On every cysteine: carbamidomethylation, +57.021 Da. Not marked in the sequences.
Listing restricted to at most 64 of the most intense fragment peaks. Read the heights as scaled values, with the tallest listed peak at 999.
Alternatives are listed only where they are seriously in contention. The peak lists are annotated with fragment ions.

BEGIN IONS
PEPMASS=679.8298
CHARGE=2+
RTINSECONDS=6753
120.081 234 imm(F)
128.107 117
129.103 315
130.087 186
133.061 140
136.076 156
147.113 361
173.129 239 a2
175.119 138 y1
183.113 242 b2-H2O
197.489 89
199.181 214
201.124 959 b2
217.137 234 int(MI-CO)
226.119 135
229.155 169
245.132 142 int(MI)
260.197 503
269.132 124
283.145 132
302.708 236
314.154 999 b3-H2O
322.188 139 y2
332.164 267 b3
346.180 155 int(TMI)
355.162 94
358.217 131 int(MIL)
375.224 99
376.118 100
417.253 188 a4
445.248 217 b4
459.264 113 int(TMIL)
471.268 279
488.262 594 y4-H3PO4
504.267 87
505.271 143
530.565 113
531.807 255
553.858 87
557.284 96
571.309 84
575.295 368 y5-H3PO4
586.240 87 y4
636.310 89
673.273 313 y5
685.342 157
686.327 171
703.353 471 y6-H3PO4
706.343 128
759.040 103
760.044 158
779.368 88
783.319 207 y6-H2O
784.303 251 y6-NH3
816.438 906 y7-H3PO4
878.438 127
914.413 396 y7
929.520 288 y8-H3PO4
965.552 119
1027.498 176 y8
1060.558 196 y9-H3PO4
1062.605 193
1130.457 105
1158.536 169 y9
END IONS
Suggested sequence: VTMILQSPS[Phospho]FR
Reliability: almost certain
Modifications: phosphorylation on S9 | Monoisotopic mass: 1357.6465 Da | Precursor mass error: -1.1 ppm | Explained intensity: 61% | Bond coverage: 7 of 10 | Protein: Beta-adducin (ADD2, P35612) | Protein positions: 54-64 | Protein's organism: Homo sapiens | Measured neutral mass: 1357.645 Da | Residues the ladder does not order: V1-T2, L5-Q6, P8-S9

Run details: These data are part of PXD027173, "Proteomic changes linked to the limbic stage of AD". Taxonomy: Homo sapiens. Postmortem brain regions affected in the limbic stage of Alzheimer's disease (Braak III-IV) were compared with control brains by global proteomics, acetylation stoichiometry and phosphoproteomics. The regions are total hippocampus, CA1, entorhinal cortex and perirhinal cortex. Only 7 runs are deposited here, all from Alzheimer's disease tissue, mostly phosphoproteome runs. The sample: material: brain tissue, hippocampal formation; clinical group: Alzheimer's disease (Braak stage III-IV); extract: Fe(III)-IMAC phosphopeptide enrichment. Digest: trypsin. Instrument = Q Exactive HF; fragmentation = HCD.